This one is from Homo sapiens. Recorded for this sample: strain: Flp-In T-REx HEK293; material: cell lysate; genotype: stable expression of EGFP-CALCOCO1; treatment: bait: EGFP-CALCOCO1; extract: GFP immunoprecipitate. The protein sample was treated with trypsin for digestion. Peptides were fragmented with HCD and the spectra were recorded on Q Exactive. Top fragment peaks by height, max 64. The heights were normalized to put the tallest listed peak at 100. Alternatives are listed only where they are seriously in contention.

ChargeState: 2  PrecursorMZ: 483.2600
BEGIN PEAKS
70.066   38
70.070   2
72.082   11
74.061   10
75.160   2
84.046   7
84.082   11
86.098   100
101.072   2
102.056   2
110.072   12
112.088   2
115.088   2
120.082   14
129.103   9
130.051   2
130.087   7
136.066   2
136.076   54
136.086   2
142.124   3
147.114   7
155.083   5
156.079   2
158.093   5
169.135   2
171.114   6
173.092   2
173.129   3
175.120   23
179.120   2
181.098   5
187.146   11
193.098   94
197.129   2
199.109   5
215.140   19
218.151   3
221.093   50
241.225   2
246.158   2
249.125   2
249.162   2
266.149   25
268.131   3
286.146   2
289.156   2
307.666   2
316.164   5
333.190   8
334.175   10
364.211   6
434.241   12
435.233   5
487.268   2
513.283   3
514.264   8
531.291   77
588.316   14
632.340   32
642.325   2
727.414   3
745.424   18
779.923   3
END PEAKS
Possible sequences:
#1 GYLTPTSAR	confident
Formula: C42H68N12O14
Theoretical neutral mass: 964.4978 Da
Mass error: +7.9 ppm
Matched intensity: 81%
Bonds covered: 7 of 8
Source protein: DNA-directed RNA polymerase I subunit RPA1 (POLR1A, O95602)
Location: 254-262
Species: Homo sapiens
Observed mass: 964.505 Da
What each peak is:
Imm-P: 70.066
Imm-T: 74.061
Imm-L/I: 86.098
Imm-R-NH3: 112.088
Imm-Y: 136.076
y1-NH3: 158.093
int TP-CO: 171.114
y1: 175.120
int TP-H2O: 181.098
int LT-CO: 187.146
a2: 193.098
int LT-H2O: 197.129
int TP: 199.109
int LT: 215.140
b2: 221.093
y2: 246.158
y5^2: 266.149
y6-H2O^2: 307.666
b3-H2O: 316.164
y3: 333.190
b3: 334.175
y7-H2O^2: 364.211
y4: 434.241
y5-H2O: 513.283
b5-H2O: 514.264
y5: 531.291
y6: 632.340
y7-H2O: 727.414
y7: 745.424